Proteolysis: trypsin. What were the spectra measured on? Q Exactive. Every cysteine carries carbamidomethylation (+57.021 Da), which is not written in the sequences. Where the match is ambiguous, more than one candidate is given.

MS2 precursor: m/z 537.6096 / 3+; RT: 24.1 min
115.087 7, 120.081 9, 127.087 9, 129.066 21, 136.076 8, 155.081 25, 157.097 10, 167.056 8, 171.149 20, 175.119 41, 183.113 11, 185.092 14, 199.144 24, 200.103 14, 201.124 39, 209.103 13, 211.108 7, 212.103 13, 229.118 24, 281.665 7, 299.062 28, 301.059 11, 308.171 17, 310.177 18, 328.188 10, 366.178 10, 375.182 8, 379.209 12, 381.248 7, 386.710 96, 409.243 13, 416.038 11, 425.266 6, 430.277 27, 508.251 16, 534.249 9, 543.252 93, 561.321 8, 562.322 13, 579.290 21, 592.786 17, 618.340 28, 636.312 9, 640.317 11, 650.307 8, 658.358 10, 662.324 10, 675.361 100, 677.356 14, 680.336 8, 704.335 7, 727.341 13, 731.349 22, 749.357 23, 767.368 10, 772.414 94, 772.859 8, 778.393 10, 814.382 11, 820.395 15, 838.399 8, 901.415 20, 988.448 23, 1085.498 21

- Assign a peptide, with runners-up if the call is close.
  EVVVVPSSSSGEAAHR (0.99)

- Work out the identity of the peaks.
  y1 at 175.12, a2 at 201.12, b2-H2O at 211.11, b2 at 229.12, b3-H2O at 310.18, b3 at 328.19, b4-H2O at 409.24, y11-H2O++ at 534.25, y11++ at 543.25, y12++ at 592.79, y6 at 640.32, y8 at 814.38, y9 at 901.42, y10 at 988.45, y11 at 1085.50
Looks chimeric with: VAHAEATSAPGGMGVVR, charge 3, m/z 537.28; its peaks: b3 at 308.17, b4 at 379.21, y4 at 430.28, b5 at 508.25, y5 at 561.32, b6 at 579.29, y6 at 618.34, y7 at 675.36, b7 at 680.34, b8 at 767.37, y8 at 772.41